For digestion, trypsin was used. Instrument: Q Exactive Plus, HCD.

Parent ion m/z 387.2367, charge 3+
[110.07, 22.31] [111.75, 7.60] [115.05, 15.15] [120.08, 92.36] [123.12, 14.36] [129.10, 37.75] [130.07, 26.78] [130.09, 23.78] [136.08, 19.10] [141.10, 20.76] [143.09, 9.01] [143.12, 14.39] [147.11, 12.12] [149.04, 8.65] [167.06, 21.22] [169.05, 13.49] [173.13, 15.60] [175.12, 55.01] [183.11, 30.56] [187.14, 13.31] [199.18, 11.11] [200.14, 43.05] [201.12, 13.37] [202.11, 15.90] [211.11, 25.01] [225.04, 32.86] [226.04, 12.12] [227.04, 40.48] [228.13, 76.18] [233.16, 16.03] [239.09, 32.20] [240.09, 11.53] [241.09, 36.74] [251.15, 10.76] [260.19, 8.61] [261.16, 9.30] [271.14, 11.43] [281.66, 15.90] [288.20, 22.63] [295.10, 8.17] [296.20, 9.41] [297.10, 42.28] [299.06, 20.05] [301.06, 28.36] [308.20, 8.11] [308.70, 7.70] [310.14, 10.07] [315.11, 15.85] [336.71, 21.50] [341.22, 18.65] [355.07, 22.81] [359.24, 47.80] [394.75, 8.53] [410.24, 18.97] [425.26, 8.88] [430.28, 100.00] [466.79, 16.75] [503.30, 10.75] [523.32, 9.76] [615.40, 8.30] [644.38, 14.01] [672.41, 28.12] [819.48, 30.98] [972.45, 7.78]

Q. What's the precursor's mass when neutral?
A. Using (m/z − 1.00728) × 3, the mass is 1158.688 Da.

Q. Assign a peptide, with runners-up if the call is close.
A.
  LNIFK(+114.04)AALR	confident, 99%

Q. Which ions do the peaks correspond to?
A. [(430.28, "y4"), (120.08, "imm. F"), (228.13, "b2"), (175.12, "y1"), (359.24, "y3"), (200.14, "a2"), (819.48, "y6"), (672.41, "y5"), (211.11, "b2-NH3"), (288.20, "y2"), (336.71, "y5 2+"), (410.24, "y6 2+"), (341.22, "b3"), (466.79, "y7 2+"), (233.16, "int IF-CO"), (503.30, "int IFK(+114.04)"), (261.16, "int IF")]